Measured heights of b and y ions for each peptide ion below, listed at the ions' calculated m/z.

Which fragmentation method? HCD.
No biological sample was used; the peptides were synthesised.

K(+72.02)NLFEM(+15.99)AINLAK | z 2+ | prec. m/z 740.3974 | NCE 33
x=147.113 y=47 = y1
x=218.150 y=32 = y2
x=315.166 y=100 = b2
x=428.250 y=71 = b3
x=445.277 y=30 = y4
x=518.263 y=38 = b8 2+
x=558.361 y=12 = y5
x=575.319 y=20 = b4
x=629.398 y=31 = y6
x=776.433 y=20 = y7
x=905.476 y=46 = y8
x=1035.518 y=59 = b8
x=1052.544 y=41 = y9
x=1165.629 y=20 = y10
x=1279.672 y=19 = y11

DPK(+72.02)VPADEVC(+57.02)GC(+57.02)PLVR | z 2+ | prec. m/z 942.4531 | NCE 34
x=175.119 y=16 = y1
x=213.087 y=3 = b2
x=413.203 y=100 = b3
x=484.324 y=4 = y4
x=512.271 y=15 = b4
x=1204.545 y=5 = y10

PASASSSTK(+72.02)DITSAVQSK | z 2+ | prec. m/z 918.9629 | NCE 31
x=147.113 y=39 = y1
x=169.097 y=100 = b2
x=234.145 y=80 = y2
x=256.129 y=88 = b3
x=327.166 y=73 = b4
x=362.203 y=96 = y3
x=414.198 y=28 = b5
x=445.217 y=4 = b9 2+
x=461.272 y=42 = y4
x=501.230 y=5 = b6
x=532.309 y=30 = y5
x=559.272 y=5 = b11 2+
x=609.796 y=9 = b12 2+
x=619.341 y=58 = y6
x=625.335 y=10 = y11 2+
x=689.310 y=2 = b8
x=712.367 y=3 = y13 2+
x=720.389 y=49 = y7
x=833.473 y=46 = y8
x=870.437 y=17 = y17 2+
x=948.500 y=71 = y9
x=1004.453 y=23 = b10
x=1117.537 y=5 = b11
x=1148.616 y=77 = y10
x=1249.663 y=57 = y11
x=1336.695 y=68 = y12
x=1376.654 y=19 = b14
x=1423.728 y=79 = y13
x=1475.722 y=36 = b15
x=1510.760 y=59 = y14
x=1581.797 y=5 = y15
x=1603.781 y=3 = b16
x=1668.829 y=39 = y16
x=1739.866 y=8 = y17

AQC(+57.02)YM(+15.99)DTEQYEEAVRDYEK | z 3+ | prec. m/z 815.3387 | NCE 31
x=147.113 y=50 = y1
x=200.103 y=100 = b2
x=355.677 y=7 = y5 2+
x=360.134 y=4 = b3
x=439.219 y=14 = y3
x=440.730 y=4 = y7 2+
x=569.772 y=9 = y9 2+
x=651.304 y=11 = y10 2+
x=670.232 y=4 = b5
x=715.333 y=12 = y11 2+
x=779.855 y=15 = y12 2+
x=809.415 y=17 = y6
x=830.378 y=25 = y13 2+
x=880.452 y=16 = y7
x=887.892 y=28 = y14 2+
x=961.410 y=20 = y15 2+
x=1009.495 y=13 = y8
x=1042.941 y=15 = y16 2+
x=1301.601 y=22 = y10
x=1774.777 y=7 = y14

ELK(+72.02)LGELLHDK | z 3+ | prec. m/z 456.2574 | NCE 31
x=147.113 y=61 = y1
x=200.103 y=10 = y3 2+
x=243.134 y=29 = b2
x=256.645 y=1 = y4 2+
x=262.140 y=50 = y2
x=313.187 y=30 = y5 2+
x=377.708 y=12 = y6 2+
x=399.199 y=98 = y3
x=406.219 y=65 = y7 2+
x=428.245 y=16 = b7 2+
x=443.250 y=21 = b3
x=462.761 y=61 = y8 2+
x=512.283 y=73 = y4
x=556.334 y=1 = b4
x=562.819 y=41 = y9 2+
x=613.356 y=5 = b5
x=619.361 y=2 = y10 2+
x=625.367 y=77 = y5
x=754.409 y=33 = y6
x=811.431 y=100 = y7
x=924.515 y=11 = y8